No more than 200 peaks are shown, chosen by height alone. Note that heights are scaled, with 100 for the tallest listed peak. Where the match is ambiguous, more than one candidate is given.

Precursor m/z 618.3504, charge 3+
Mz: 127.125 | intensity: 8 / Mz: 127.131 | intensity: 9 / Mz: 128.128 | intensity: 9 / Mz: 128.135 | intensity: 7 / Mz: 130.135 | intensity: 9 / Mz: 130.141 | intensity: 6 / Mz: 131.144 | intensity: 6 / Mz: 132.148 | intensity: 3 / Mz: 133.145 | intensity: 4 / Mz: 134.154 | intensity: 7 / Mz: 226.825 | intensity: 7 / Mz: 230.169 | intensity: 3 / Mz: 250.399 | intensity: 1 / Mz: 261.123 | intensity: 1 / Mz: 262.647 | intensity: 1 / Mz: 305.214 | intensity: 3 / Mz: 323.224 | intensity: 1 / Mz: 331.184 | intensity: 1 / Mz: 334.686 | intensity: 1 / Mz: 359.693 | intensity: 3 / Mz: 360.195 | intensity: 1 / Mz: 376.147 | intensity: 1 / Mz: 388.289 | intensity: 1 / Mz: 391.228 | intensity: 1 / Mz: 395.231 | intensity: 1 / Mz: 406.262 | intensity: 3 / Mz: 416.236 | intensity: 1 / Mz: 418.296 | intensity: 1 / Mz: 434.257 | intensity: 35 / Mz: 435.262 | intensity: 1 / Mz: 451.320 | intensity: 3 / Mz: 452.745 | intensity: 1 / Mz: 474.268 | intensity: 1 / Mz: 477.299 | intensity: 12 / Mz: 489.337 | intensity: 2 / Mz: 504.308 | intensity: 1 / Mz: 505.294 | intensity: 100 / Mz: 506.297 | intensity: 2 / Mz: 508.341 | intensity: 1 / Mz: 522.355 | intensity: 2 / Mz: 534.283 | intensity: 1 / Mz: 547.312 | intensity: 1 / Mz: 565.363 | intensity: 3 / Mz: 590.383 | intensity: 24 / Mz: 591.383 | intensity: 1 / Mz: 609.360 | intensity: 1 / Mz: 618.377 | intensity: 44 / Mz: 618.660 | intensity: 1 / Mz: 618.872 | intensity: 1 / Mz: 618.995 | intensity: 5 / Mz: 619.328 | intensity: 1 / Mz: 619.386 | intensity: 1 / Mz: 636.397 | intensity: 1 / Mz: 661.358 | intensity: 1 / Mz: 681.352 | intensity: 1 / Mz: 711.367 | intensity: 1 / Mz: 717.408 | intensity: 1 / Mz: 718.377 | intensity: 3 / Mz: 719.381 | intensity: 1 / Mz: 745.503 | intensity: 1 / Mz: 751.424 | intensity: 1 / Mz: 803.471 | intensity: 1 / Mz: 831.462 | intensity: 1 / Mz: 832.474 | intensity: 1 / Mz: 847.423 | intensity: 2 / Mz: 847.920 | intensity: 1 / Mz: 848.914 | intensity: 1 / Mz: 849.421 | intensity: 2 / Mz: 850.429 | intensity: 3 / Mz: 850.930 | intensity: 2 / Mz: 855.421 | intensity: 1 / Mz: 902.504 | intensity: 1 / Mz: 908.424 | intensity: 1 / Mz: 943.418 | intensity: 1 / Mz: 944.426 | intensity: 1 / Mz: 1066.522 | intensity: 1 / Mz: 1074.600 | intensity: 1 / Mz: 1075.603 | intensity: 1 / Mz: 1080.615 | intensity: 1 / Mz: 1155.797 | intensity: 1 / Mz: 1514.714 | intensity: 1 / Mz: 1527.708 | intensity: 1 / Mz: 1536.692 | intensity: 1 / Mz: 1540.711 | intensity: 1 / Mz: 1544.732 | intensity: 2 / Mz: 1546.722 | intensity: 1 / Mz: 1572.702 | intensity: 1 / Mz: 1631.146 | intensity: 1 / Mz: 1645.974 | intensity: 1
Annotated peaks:
451.320 y1
508.341 y2
565.363 y3
636.397 y4
751.424 y5
547.312 b3
661.358 b4
718.377 b5
831.462 b6
902.504 b7
803.471 a6
305.214 tag ion
127.125 tag reporter
127.131 tag reporter
128.128 tag reporter
128.135 tag reporter
130.135 tag reporter
130.141 tag reporter
131.144 tag reporter
132.148 tag reporter
133.145 tag reporter
134.154 tag reporter
719.381 b5 13C
Peptide: [+304.2071]-GANNGLASLDAGGK[+304.2071] (probable, 90%)
Formula: C66[13C]14H135N19[15N]4O26; Error: -0.3 ppm; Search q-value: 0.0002; Residues the ladder does not order: G1-N3, S8-L9

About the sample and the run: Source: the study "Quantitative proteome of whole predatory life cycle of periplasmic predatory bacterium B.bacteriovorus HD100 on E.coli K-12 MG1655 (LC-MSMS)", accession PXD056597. This sample is of Bdellovibrio bacteriovorus HD100 origin. Recorded for this sample: strain: HD100 and K-12 MG1655; material: cell pellet; genotype: wild type; medium: Ca/HEPES buffer. The peptides result from digestion with trypsin. Spectra from Orbitrap Fusion Lumos.